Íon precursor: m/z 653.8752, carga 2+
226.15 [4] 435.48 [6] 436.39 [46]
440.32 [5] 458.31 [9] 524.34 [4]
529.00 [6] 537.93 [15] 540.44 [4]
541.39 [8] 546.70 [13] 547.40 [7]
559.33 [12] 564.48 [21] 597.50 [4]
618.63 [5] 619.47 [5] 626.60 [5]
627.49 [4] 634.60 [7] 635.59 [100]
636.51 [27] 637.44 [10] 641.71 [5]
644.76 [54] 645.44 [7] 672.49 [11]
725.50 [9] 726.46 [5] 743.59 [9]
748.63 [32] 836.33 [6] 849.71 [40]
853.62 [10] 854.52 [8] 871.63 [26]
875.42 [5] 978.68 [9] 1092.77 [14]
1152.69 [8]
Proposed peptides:
1. LTNETIAQPIAK(+8) (firm, 99%)
PTMs: a heavy SILAC label on K12
Calculated monoisotopic mass: 1305.7384 Da
Precursor mass error: -1.9 ppm
Share of listed intensity explained: 81%
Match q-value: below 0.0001
Stretches of unproven order: P9-I10
Marked peaks: y6 635.59, parent-H2O^2 644.76, y4 436.39, y8 849.71, y7 748.63, y6 isotope 636.51, b8 871.63, y5 564.48, y10-H2O^2 537.93, y10 1092.77, b5 559.33, b6 672.49, b8-H2O 853.62, b7 743.59, b4 458.31, b7-H2O 725.50, y9 978.68, b5-H2O 541.39, b11 1152.69, y6-NH3 618.63, b4-H2O 440.32, y2 226.15, y11^2 597.50

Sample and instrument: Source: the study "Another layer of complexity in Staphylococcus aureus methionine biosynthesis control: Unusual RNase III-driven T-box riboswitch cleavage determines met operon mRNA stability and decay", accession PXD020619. The sample was sourced from Staphylococcus aureus subsp. aureus str. Newman. Proteins were digested with trypsin. Ions fragmented via CID. Low-resolution MS/MS; allow 0.5 m/z on fragment masses.